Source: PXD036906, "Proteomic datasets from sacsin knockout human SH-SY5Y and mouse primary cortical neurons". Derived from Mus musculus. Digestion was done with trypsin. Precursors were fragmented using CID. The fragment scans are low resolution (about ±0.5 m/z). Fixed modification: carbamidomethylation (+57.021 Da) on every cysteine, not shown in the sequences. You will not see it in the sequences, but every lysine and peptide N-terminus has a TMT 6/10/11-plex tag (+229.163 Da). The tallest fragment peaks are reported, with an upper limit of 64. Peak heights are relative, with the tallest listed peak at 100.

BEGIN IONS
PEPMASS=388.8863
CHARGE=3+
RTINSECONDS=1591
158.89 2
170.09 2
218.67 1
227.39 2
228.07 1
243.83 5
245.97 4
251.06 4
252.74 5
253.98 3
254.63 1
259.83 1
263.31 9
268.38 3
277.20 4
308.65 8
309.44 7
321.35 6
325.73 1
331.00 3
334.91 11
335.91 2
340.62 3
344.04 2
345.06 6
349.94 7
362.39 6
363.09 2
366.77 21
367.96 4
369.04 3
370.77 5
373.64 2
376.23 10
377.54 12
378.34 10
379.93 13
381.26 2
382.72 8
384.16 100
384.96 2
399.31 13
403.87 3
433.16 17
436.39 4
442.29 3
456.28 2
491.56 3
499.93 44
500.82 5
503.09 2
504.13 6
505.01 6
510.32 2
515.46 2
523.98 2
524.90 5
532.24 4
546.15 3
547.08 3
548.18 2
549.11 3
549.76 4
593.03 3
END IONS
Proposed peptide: AAECAGK
Posterior probability: 80%
Close rivals: -
Observed mass: 1163.637 Da
Annotation: 366.77 is b5++, 376.23 is y1, 433.16 is y2, 504.13 is y3